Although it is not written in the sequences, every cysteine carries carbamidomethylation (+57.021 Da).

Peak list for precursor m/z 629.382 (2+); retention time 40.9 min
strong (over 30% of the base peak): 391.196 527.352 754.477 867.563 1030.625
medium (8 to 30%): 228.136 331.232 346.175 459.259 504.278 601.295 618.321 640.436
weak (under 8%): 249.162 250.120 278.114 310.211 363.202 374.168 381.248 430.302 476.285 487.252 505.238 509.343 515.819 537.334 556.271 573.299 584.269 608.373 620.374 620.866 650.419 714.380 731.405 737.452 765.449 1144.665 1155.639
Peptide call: LNYLNIPVLAK - 0.99
Monoisotopic mass: 1256.7493 Da | Explained intensity: 87% | Bond coverage: 8 of 10 | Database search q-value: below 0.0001 | Precursor neutral mass: 1256.749 Da | Stretches of unproven order: L9-K11
Interpreted peaks: 228.136 b2, 250.120 NY-CO internal, 278.114 NY internal, 310.211 IPV internal, 331.232 y3, 363.202 a3, 374.168 b3-NH3, 381.248 PVLA internal, 391.196 b3, 430.302 y4, 476.285 a4, 487.252 b4-NH3, 504.278 b4, 505.238 NYLN internal, 515.819 y9^2, 527.352 y5, 601.295 b5-NH3, 618.321 b5, 620.374 precursor-H2O^2, 620.866 precursor-NH3^2, 640.436 y6, 714.380 b6-NH3, 731.405 b6, 737.452 y7-NH3, 754.477 y7, 867.563 y8, 1030.625 y9, 1144.665 y10

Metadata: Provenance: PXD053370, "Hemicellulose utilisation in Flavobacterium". The sample originates from Flavobacterium sp. F52. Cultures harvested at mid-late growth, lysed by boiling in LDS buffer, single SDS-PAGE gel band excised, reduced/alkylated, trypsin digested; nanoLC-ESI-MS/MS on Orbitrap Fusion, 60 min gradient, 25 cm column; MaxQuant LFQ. Conditions of this sample: material: whole cells; medium: minimal A medium with glucose. The sample was digested using trypsin. Acquired on Orbitrap Fusion.